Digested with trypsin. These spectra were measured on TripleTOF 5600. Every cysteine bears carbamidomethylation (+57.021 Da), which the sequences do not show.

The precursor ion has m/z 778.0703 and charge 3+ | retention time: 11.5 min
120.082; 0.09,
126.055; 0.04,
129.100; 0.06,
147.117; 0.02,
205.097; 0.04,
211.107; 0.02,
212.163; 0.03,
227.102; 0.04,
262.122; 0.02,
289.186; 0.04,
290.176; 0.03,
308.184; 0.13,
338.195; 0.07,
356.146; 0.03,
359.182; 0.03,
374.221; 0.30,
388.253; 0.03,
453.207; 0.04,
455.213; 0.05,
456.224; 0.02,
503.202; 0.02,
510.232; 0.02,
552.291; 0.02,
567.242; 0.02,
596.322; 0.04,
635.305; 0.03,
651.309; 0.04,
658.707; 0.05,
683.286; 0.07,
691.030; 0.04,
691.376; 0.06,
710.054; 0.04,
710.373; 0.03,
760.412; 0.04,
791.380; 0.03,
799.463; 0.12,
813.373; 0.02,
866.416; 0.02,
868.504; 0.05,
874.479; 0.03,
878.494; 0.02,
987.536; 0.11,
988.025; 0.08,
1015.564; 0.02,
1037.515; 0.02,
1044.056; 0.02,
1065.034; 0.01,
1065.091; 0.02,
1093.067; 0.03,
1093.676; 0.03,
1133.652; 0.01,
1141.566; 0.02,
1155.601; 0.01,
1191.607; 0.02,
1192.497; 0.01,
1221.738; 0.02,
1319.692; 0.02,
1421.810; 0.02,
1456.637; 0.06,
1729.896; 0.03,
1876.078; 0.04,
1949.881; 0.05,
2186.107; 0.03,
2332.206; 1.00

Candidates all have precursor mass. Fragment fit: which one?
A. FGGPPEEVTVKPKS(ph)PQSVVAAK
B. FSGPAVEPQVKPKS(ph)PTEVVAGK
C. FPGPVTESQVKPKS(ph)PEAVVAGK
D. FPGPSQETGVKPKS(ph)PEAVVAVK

A (FGGPPEEVTVKPKS(ph)PQSVVAAK). The b and y ion matches total 16 for A, 4 for B, 3 for C and 2 for D.

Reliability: high
Fragment matches: F immonium (120.082), b2+ (205.097), b3+ (262.122), y3+ (289.186), internal PEE (356.146), y4+ (388.253), internal PEEV (455.213), b5+ (456.224), y11++ (596.322), y19+++ (691.030), y14++ (760.412), y8+ (799.463), b8+ (813.373), y9-H3PO4+ (868.504), y16++ (874.479), y18++ (987.536), y20-H3PO4++ (1015.564), y21++ (1093.067), b11+ (1141.566), y11+ (1191.607), y12-H3PO4+ (1221.738), y12+ (1319.692), y16-H2O+ (1729.896), y18-H3PO4+ (1876.078), b21+ (2186.107)